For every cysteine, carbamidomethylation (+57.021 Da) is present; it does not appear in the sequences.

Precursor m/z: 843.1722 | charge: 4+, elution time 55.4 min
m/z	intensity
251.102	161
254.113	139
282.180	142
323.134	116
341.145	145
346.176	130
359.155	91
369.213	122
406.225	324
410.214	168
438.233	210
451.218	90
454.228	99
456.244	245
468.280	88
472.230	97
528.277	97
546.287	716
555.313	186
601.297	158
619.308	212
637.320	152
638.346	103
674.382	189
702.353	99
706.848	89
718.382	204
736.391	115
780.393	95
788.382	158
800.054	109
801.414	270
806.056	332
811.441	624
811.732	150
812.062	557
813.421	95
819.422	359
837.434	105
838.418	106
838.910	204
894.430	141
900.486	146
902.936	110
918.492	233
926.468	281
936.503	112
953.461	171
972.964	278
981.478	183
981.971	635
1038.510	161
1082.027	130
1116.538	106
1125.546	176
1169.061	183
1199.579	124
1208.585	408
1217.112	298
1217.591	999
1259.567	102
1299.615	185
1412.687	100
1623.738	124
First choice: YSLSSVVTVPSSSLGTQTYICNVN(deam)HKPSNTK
Estimated confidence: 98%
Calculated mass: 3368.6558 Da | Bonds covered: 21 of 30 | Measured neutral mass: 3368.660 Da
Matched peaks: b2 251.102 | b3-H2O 346.176 | int PSSS 359.155 | y7(2+) 406.225 | b4 451.218 | y5-H2O 528.277 | y5 546.287 | b6-H2O 619.308 | b6 637.320 | y6 674.382 | y12(2+) 706.848 | b7-H2O 718.382 | b7 736.391 | y13(2+) 788.382 | y7 811.441 | y22(3+) 812.062 | b8-H2O 819.422 | b8 837.434 | y14(2+) 838.910 | y15-NH3(2+) 894.430 | y15(2+) 902.936 | b9-H2O 918.492 | y8 926.468 | b9 936.503 | y16(2+) 953.461 | y17-H2O(2+) 972.964 | y17(2+) 981.971 | y18(2+) 1038.510 | y19(2+) 1082.027 | y20-H2O(2+) 1116.538 | y20(2+) 1125.546 | y21(2+) 1169.061 | y22-H2O(2+) 1208.585 | y22(2+) 1217.591 | y11 1299.615 | y12 1412.687

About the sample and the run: Organism(s): Homo sapiens. Conditions of this sample: material: serum antibodies; clinical group: pemphigus; extract: desmoglein affinity column unbound fraction; method: LC-MS/MS, Q Exactive Plus. The data were collected using HCD fragmentation.